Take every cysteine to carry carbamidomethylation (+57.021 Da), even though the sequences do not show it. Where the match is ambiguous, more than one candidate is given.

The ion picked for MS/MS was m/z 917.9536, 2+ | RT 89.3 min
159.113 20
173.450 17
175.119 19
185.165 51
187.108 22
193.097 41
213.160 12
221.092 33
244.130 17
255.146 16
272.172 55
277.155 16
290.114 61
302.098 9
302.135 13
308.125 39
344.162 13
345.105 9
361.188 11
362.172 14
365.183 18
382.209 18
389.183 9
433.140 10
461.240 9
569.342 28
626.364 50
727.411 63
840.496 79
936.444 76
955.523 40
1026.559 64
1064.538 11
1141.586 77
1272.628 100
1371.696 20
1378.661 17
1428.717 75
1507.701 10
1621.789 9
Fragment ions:
* 175.119 = y1
* 272.172 = y2
* 569.342 = y5
* 626.364 = y6
* 727.411 = y7
* 840.496 = y8
* 955.523 = y9
* 1026.559 = y10
* 1141.586 = y11
* 1272.628 = y12
* 1371.696 = y13
* 1428.717 = y14
* 221.092 = b2
* 308.125 = b3
* 255.146 = y2-NH3
* 290.114 = b3-H2O
* 389.183 = b4-H2O
* 193.097 = a2
* 159.113 = internal SV-CO
* 187.108 = internal SV
* 244.130 = internal SVG
* 302.098 = internal DAD
* 433.140 = internal MDAD
Best hit: GYSVGVMDADITGPSIPR (99%)
Modifications: none
Molecular formula: C79H127N21O27S
Error: -0.2 ppm
Matched intensity: 75%
Protein match: Iron-sulfur cluster carrier protein (HMPREF0397_1077, D5RCZ2)
Residues: 45-62
Observed mass: 1833.893 Da
Residues the ladder does not order: G1-Y2, P14-I16

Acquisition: The sample was prepared from Fusobacterium nucleatum subsp. nucleatum ATCC 23726. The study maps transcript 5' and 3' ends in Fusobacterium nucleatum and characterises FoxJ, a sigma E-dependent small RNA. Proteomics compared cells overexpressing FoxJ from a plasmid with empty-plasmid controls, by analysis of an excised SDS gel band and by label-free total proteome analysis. Sample details: strain: ATCC 23726; material: cells; genome: NZ_CP028109.1. Digested with trypsin. Spectra from Orbitrap Fusion, fragmentation method HCD.